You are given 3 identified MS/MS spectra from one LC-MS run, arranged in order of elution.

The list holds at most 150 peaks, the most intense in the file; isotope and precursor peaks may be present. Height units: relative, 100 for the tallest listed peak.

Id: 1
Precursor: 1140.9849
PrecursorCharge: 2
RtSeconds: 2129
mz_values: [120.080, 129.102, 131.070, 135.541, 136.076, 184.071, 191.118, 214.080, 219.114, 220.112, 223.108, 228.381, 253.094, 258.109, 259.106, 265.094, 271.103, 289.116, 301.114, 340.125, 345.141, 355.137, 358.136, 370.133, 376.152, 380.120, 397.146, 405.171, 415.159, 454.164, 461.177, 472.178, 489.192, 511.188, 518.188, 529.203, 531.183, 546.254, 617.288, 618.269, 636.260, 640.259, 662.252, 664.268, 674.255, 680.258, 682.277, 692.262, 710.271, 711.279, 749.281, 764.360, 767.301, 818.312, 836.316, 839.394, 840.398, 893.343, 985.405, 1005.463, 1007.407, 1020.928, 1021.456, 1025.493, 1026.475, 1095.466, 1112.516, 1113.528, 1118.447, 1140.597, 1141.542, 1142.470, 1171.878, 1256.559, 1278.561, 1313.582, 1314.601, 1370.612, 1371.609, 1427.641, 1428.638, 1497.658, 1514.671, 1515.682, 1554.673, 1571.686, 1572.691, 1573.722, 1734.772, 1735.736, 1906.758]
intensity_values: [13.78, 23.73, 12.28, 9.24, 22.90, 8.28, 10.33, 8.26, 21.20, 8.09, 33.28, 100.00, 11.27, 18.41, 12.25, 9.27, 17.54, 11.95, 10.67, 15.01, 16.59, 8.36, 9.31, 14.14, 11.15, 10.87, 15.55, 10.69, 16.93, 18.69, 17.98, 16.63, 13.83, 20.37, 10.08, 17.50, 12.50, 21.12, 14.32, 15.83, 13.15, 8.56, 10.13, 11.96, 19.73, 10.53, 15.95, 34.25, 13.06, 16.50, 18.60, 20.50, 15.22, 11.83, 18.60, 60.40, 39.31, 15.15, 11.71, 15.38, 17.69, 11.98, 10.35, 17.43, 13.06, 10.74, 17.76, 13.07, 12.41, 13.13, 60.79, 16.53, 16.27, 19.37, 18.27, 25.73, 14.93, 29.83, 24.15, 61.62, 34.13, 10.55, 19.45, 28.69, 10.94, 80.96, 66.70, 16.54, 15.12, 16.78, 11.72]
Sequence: GGSSSGGGYGSGGGGSSSVKGSSGEAFG (prob. 90%)
Labelled peaks:
  120.080 imm F
  136.076 imm Y
  184.071 b3-H2O
  191.118 internal-AF-CO
  219.114 internal-AF
  223.108 y2
  258.109 internal-GEA
  259.106 internal-SGGG
  271.103 b4-H2O
  289.116 b4
  345.141 internal-SGEA
  358.136 b5-H2O
  376.152 b5
  405.171 y4-H2O
  415.159 b6-H2O
  472.178 b7-H2O
  529.203 b8-H2O
  636.260 y7-H2O
  682.277 a9
  692.262 b9-H2O
  710.271 b9
  749.281 b10-H2O
  767.301 b10
  836.316 b11-H2O
  839.394 y9
  840.398 y9 isotope
  893.343 b12-H2O
  985.405 b25-H2O(2+)
  1020.928 b26-H2O(2+)
  1025.493 y11
  1112.516 y12
  1113.528 y12 isotope
  1256.559 y14
  1313.582 y15
  1370.612 y16
  1371.609 y16 isotope
  1427.641 y17
  1428.638 y17 isotope
  1497.658 y18-NH3
  1514.671 y18
  1515.682 y18 isotope
  1554.673 y19-NH3
  1571.686 y19
  1572.691 y19 isotope
  1734.772 y20

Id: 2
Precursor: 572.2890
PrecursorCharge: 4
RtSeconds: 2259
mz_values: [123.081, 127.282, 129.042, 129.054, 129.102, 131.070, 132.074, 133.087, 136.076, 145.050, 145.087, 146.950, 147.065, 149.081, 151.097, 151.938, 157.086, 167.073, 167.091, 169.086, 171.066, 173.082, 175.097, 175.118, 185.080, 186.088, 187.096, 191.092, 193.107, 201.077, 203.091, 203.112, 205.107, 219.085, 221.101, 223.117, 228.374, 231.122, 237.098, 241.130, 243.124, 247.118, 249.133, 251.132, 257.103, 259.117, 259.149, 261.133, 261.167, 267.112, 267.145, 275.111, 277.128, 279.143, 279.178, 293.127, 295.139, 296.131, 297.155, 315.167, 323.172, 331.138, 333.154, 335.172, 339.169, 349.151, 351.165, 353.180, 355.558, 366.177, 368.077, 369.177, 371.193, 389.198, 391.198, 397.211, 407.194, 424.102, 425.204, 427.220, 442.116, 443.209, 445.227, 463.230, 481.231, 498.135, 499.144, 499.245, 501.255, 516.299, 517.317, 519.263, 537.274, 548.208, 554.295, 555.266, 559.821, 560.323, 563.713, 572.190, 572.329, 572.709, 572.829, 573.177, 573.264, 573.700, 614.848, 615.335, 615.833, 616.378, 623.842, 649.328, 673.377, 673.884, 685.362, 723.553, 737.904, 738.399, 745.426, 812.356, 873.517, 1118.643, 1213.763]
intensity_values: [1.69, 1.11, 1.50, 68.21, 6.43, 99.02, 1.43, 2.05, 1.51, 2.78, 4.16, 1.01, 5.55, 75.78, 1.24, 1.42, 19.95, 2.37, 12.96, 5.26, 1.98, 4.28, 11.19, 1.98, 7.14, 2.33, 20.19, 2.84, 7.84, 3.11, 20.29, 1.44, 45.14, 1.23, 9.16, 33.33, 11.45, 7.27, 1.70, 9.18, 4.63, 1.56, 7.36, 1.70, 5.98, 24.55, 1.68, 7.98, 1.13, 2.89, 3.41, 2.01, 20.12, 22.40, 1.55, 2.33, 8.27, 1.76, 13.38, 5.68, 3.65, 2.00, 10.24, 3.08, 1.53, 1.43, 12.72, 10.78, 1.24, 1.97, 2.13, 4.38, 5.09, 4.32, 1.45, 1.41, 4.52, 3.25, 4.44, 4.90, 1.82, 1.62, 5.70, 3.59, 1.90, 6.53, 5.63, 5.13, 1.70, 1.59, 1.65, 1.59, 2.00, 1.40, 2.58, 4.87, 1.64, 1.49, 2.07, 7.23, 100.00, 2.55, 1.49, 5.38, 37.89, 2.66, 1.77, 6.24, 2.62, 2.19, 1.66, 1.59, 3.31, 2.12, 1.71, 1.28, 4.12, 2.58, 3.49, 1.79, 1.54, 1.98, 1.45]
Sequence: HEVSSSGQEVQSSAKEVTQLR (prob. 90%)
Labelled peaks:
  175.118 y1
  267.112 b2
  366.177 b3
  516.299 y9(2+)
  517.317 y4
  559.821 y10(2+)
  560.323 y10(2+) isotope
  614.848 y11-H2O(2+)
  615.335 y11-NH3(2+)
  615.833 y11-NH3(2+) isotope
  616.378 y5
  623.842 y11(2+)
  673.377 y12(2+)
  673.884 y12(2+) isotope
  737.904 y13(2+)
  745.426 y6
  812.356 b8
  873.517 y7
  1118.643 y10

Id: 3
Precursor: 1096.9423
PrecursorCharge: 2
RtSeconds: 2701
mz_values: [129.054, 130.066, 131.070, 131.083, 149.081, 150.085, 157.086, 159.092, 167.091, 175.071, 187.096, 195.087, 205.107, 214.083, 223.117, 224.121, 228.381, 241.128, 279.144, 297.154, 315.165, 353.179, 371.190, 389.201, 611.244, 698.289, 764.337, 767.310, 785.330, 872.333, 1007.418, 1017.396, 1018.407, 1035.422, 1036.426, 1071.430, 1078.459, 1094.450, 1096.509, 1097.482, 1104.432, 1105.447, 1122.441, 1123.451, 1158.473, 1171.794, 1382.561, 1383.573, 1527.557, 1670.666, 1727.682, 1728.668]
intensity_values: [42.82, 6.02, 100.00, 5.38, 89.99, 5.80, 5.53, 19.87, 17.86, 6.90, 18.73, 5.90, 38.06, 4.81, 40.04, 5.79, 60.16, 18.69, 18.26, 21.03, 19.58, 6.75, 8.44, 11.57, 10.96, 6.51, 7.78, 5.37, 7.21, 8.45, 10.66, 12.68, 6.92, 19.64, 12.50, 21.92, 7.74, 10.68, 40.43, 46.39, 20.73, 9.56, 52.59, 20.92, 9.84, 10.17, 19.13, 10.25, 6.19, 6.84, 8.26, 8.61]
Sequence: HGSGSGQSSSYSPYGSGSGWSSS (prob. 90%)
Labelled peaks:
  159.092 imm W
  167.091 a2
  175.071 y2-H2O
  195.087 b2
  611.244 b7
  698.289 b8
  767.310 b9-H2O
  785.330 b9
  872.333 b10
  1007.418 a11
  1017.396 b11-H2O
  1018.407 b11-H2O isotope
  1035.422 b11
  1036.426 b11 isotope
  1071.430 y11
  1094.450 a12
  1104.432 b12-H2O
  1122.441 b12
  1123.451 b12 isotope
  1158.473 y12
  1382.561 b14
  1383.573 b14 isotope
  1670.666 b18
  1727.682 b19

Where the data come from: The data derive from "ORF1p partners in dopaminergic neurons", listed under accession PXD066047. Species in the dataset: Homo sapiens and Mus musculus. Conditions of this sample: material: differentiated dopaminergic neurons. The peptides result from digestion with trypsin. Acquired on Orbitrap Exploris 480 with HCD.